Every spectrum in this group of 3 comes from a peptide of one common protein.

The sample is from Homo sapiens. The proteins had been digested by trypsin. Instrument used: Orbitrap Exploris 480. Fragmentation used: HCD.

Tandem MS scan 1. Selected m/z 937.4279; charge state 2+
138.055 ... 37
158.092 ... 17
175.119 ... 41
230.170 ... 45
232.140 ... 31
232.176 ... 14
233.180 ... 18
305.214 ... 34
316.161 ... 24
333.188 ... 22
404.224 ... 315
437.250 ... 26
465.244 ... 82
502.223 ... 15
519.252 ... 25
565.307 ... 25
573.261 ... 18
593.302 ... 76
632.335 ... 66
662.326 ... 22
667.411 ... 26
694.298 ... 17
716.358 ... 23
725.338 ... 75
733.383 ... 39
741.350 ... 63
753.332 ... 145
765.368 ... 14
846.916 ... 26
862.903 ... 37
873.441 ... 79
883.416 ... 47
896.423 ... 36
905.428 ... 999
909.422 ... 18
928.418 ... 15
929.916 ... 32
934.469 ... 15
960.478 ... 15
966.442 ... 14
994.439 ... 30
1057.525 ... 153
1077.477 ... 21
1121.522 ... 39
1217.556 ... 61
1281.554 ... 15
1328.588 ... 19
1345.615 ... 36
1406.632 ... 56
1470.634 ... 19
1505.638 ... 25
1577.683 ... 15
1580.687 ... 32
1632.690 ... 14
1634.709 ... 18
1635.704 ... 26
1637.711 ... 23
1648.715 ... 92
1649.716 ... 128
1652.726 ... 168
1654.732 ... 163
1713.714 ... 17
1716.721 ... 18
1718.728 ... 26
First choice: [+304.2071]-C[+57.0215]QC[+57.0215]PSGM[+15.9949]TLDATGR
Estimated confidence: 0.99
Matched peaks:
175.119 → y1
232.140 → y2
333.188 → y3
404.224 → y4
519.252 → y5
632.335 → y6
733.383 → y7
1121.522 → y11
1281.554 → y12
465.244 → b1
593.302 → b2
753.332 → b3
994.439 → b6
1470.634 → b10
158.092 → y1-NH3
316.161 → y3-NH3
502.223 → y5-NH3
716.358 → y7-NH3
873.441 → y9-CH4SO
960.478 → y10-CH4SO
1057.525 → y11-CH4SO
1217.556 → y12-CH4SO
1345.615 → y13-CH4SO
1077.477 → b7-CH4SO
1406.632 → b10-CH4SO
437.250 → a1
565.307 → a2
725.338 → a3
966.442 → a6
905.428 → p-CH4SO^2
928.418 → p-H2O^2
305.214 → whole tag

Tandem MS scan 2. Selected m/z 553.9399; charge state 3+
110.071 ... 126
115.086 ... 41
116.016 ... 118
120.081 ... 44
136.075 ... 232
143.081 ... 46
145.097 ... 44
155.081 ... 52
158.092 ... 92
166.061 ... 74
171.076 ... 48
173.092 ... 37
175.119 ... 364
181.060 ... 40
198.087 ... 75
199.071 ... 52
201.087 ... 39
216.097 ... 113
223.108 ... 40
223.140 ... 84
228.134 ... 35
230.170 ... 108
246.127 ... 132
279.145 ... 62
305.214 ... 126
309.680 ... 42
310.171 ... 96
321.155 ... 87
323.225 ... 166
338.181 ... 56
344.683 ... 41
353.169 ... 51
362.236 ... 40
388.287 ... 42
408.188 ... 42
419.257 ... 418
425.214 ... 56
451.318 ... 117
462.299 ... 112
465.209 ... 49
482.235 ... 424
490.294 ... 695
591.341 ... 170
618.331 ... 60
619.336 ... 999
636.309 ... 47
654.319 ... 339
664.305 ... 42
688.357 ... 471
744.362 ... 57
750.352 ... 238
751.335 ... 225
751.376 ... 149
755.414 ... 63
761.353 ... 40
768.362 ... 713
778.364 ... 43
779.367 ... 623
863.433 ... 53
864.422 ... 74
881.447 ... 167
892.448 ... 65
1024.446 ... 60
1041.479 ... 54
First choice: [+304.2071]-NAEC[+57.0215]INTAGSYR
Estimated confidence: 0.99
Matched peaks:
175.119 → y1
338.181 → y2
425.214 → y3
482.235 → y4
654.319 → y6
768.362 → y7
881.447 → y8
1041.479 → y9
419.257 → b1
490.294 → b2
619.336 → b3
779.367 → b4
892.448 → b5
158.092 → y1-NH3
321.155 → y2-NH3
408.188 → y3-NH3
465.209 → y4-NH3
636.309 → y6-H2O
750.352 → y7-H2O
751.335 → y7-NH3
863.433 → y8-H2O
864.422 → y8-NH3
1024.446 → y9-NH3
761.353 → b4-H2O
462.299 → a2
591.341 → a3
751.376 → a4
145.097 → int TA-CO
155.081 → int TA-H2O
173.092 → int TA
198.087 → int NT-H2O
201.087 → int AE
216.097 → int NT
228.134 → int IN
136.075 → imm Y
305.214 → whole tag

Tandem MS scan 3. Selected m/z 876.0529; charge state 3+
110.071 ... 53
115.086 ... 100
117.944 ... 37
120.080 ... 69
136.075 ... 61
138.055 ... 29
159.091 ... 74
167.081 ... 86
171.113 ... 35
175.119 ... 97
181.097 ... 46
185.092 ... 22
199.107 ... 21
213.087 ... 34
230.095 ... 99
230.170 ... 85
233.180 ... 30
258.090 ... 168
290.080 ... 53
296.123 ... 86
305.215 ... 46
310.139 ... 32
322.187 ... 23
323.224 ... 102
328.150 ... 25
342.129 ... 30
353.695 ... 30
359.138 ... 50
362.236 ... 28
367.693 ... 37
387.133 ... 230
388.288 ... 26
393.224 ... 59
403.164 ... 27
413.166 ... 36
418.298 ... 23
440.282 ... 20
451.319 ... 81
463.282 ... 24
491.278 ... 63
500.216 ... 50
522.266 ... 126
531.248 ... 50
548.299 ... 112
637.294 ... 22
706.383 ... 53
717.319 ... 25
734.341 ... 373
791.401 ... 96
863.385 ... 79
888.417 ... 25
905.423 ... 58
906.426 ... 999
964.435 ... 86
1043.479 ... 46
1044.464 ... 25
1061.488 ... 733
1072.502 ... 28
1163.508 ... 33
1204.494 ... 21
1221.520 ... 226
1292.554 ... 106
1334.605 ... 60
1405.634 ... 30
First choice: [+304.2071]-GEGWGDPC[+57.0215]ELC[+57.0215]PTEPDEAFR
Estimated confidence: 0.99
Matched peaks:
175.119 → y1
322.187 → y2
393.224 → y3
522.266 → y4
637.294 → y5
734.341 → y6
863.385 → y7
964.435 → y8
1061.488 → y9
531.248 → y9^2
1221.520 → y10
1334.605 → y11
362.236 → b1
491.278 → b2
548.299 → b3
791.401 → b5
906.426 → b6
1163.508 → b8
1292.554 → b9
1405.634 → b10
717.319 → y6-NH3
1043.479 → y9-H2O
1044.464 → y9-NH3
1204.494 → y10-NH3
888.417 → b6-H2O
463.282 → a2
171.113 → int PT-CO
181.097 → int PT-H2O
185.092 → int DP-CO
199.107 → int PT
213.087 → int DP
230.095 → int PC[+57.0215]-CO
258.090 → int PC[+57.0215]
290.080 → int C[+57.0215]E
310.139 → int PTE-H2O
328.150 → int PTE
342.129 → int EPD
359.138 → int C[+57.0215]PT
387.133 → int PC[+57.0215]E
403.164 → int C[+57.0215]EL
413.166 → int PDEA
500.216 → int PC[+57.0215]EL
120.080 → imm F
159.091 → imm W
305.215 → whole tag

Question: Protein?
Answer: Fibrillin-1 (FBN1, P35555).